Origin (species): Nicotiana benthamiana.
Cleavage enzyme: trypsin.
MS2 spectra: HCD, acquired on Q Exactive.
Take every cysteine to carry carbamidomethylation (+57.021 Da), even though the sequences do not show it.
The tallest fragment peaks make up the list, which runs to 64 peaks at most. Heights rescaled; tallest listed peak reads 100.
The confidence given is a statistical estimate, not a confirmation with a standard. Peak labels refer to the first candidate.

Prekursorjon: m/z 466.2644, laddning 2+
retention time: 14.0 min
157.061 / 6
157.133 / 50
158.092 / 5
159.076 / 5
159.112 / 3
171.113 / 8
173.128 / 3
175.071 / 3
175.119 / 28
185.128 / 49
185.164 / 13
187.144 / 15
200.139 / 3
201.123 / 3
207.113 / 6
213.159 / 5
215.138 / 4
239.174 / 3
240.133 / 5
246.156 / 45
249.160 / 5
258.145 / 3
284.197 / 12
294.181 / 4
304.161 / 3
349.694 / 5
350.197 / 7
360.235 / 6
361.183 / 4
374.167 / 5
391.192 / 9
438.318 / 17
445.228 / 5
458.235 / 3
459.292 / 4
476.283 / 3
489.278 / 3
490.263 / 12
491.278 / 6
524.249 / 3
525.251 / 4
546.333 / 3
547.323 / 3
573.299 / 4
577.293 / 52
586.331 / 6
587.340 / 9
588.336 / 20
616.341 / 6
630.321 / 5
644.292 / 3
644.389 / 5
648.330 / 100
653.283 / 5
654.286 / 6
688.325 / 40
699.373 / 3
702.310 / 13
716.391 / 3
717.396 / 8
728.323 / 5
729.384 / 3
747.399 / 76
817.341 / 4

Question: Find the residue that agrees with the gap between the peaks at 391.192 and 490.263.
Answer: The distance between the peaks is 99.071, which fits the residue mass of valine (V), 99.068.

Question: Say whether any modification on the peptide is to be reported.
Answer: Negative.

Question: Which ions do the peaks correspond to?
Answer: 175.119 y1 +R; 304.161 y2 +E; 391.192 y3 +S; 490.263 y4 +V; 577.293 y5 +S; 648.330 y6 +A; 747.399 y7 +V; 185.128 b2 +AL; 284.197 b3 +V; 158.092 y1-NH3; 374.167 y3-NH3; 630.321 y6-H2O; 729.384 y7-H2O; 157.133 a2; 159.076 internal-AS; 171.113 internal-VA; 185.164 internal-LV-CO; 213.159 internal-LV; 240.133 internal-VAS-H2O; 258.145 internal-VAS

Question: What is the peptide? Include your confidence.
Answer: ALVASVSER
P(correct): 99%

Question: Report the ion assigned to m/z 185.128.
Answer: At m/z 185.128 the ion is b2, which denotes the first 2 residues (AL), charge 1+.

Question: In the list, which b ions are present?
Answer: b2 and b3.

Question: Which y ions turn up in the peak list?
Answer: y1, y2, y3, y4, y5, y6 and y7.

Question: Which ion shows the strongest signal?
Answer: m/z 648.330 represents y6, namely the last 6 residues (ASVSER), charge 1+.